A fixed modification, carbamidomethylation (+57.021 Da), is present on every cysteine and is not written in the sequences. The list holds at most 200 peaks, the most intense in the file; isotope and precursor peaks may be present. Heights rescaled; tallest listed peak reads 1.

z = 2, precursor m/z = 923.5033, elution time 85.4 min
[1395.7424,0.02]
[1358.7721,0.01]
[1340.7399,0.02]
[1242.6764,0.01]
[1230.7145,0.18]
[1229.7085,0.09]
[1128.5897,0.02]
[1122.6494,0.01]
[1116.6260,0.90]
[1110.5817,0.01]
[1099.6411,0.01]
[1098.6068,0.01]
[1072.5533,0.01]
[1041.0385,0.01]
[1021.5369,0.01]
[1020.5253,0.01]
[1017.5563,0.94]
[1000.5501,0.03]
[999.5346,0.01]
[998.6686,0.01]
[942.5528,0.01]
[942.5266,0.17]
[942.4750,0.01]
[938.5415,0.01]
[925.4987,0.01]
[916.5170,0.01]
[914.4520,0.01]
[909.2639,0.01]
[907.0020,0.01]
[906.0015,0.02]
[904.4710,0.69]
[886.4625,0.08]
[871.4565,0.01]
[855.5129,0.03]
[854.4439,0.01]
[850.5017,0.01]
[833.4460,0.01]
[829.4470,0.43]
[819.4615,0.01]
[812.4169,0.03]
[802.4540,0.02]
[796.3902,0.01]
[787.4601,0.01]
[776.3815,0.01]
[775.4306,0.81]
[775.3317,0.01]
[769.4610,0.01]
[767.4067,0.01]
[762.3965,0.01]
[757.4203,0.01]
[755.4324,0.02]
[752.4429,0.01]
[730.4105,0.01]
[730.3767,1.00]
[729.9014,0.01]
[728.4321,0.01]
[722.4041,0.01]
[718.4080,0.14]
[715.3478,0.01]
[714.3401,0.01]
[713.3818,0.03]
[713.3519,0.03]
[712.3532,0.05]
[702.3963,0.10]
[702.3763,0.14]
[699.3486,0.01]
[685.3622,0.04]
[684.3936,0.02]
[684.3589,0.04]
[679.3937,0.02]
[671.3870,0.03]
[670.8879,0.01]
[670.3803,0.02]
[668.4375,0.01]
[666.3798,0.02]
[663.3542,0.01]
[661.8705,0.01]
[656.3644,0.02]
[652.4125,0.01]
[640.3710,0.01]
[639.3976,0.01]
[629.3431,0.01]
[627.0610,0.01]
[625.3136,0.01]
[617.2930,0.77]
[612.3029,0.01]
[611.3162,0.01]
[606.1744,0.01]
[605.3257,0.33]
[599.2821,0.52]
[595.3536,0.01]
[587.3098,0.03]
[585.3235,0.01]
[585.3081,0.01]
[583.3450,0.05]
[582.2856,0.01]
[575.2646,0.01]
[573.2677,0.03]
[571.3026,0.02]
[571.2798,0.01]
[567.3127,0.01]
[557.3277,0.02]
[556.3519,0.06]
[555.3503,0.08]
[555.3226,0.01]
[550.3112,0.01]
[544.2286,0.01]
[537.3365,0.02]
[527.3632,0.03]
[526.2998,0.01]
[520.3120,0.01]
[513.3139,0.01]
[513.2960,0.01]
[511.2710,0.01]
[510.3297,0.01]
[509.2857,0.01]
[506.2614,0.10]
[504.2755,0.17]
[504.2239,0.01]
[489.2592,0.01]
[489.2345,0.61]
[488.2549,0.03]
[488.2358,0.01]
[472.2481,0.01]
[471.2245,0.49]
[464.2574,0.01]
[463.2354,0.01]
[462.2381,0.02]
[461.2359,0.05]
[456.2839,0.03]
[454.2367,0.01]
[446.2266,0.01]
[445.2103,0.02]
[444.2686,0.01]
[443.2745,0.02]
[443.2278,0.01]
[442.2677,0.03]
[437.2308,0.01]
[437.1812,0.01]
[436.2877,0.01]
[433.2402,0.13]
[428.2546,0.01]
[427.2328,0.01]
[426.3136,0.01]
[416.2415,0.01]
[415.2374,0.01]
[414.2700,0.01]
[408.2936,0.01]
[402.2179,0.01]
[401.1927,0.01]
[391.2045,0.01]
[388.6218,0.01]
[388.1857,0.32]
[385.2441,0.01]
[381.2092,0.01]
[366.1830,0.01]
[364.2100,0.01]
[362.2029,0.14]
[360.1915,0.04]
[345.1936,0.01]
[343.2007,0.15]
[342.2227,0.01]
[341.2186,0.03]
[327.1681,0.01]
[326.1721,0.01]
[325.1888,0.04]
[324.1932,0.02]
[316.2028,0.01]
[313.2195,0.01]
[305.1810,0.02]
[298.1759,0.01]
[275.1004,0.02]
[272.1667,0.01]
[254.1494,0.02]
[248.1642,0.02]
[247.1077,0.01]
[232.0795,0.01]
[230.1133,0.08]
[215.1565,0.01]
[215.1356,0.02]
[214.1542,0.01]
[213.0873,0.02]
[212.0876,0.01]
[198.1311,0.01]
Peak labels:
- y3, 305.1810
- y4, 362.2029
- y5, 433.2402
- y6, 504.2755
- y7, 605.3257
- y8, 718.4080
- y9, 775.4306
- y10, 904.4710
- y11, 1017.5563
- y11(2+), 509.2857
- y12, 1116.6260
- y13, 1229.7085
- y14(2+), 679.3937
- b2, 275.1004
- b3, 388.1857
- b4, 489.2345
- b5, 617.2930
- b6, 730.3767
- b7, 829.4470
- b8, 942.5266
- b10, 1128.5897
- y7-H2O, 587.3098
- y9-H2O, 757.4203
- y10-H2O, 886.4625
- y12-H2O, 1098.6068
- y14-NH3, 1340.7399
- y14-H2O(2+), 670.3803
- b4-H2O, 471.2245
- b5-H2O, 599.2821
- b7-NH3, 812.4169
- b8-NH3, 925.4987
- b10-H2O, 1110.5817
- b13-H2O, 1395.7424
- a2, 247.1077
- a3, 360.1915
- a4, 461.2359
- a6, 702.3763
- internal-TQ, 230.1133
- internal-QIV, 341.2186
- internal-TQIV, 442.2677
- internal-LTQI, 456.2839
- internal-YLTQ, 506.2614
- internal-QIV+i, 342.2227
- internal-TQIV+i, 443.2745
- a4+i, 462.2381
- y14-H2O(2+)+i, 670.8879
Proposed sequence: (pyro)-QYLTQIVIEGITAAGGTK (prob. 99%)
Mods: cyclisation to pyroglutamate on the N-terminus; Formula: C83H136N20O27; Theoretical neutral mass: 1844.9884 Da; Mass error: +2.0 ppm; Intensity explained: 80%; Bonds covered: 14 of 17; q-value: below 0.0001; Protein: Large ribosomal subunit protein bL21 (rplU, A5FJP5); Species: Flavobacterium johnsoniae; Precursor neutral mass: 1844.992 Da

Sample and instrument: Sample origin: Flavobacterium johnsoniae. Sample details: medium: CYE medium. Protein cleavage by trypsin. The spectra were recorded on timsTOF Pro.